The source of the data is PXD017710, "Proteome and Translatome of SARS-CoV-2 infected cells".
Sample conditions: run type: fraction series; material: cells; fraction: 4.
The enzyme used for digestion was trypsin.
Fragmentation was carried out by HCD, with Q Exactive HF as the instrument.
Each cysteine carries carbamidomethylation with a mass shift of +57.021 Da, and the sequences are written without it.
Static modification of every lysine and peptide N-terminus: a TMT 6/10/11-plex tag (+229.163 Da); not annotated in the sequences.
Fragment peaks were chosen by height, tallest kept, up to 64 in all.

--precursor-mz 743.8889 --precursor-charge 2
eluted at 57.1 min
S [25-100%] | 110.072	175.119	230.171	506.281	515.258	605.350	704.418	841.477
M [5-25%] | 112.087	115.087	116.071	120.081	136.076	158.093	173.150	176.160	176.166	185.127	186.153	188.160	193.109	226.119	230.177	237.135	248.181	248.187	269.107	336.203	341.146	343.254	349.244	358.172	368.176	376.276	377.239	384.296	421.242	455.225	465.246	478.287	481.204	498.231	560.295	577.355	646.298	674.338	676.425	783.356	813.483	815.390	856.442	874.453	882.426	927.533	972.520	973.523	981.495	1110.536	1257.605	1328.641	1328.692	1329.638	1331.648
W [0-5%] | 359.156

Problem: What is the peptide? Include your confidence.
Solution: FEVVHMPQDR
Posterior probability: 0.99

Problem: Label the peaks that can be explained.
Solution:
y1: 175.119
y4: 515.258
y5: 646.298
y6: 783.356
y7: 882.426
y8: 981.495
y9: 1110.536
b1: 377.239
b2: 506.281
b3: 605.350
b4: 704.418
b5: 841.477
b5++: 421.242
b6: 972.520
y1-NH3: 158.093
y4-NH3: 498.231
a1: 349.244
a2: 478.287
a3: 577.355
a4: 676.425
a5: 813.483
internal PQ: 226.119
internal VH: 237.135
internal HM: 269.107
internal VVH: 336.203
internal PQD: 341.146
internal VHM: 368.176
internal EVVH: 465.246
immonium H: 110.072
immonium R-NH3: 112.087
immonium F: 120.081
whole tag: 230.171
b6 M+1: 973.523

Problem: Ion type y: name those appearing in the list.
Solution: y1, y4, y5, y6, y7, y8 and y9.

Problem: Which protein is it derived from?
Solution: UDP-glucuronosyltransferase 2A3 (UGT2A3, Q6UWM9), residues 74 to 83.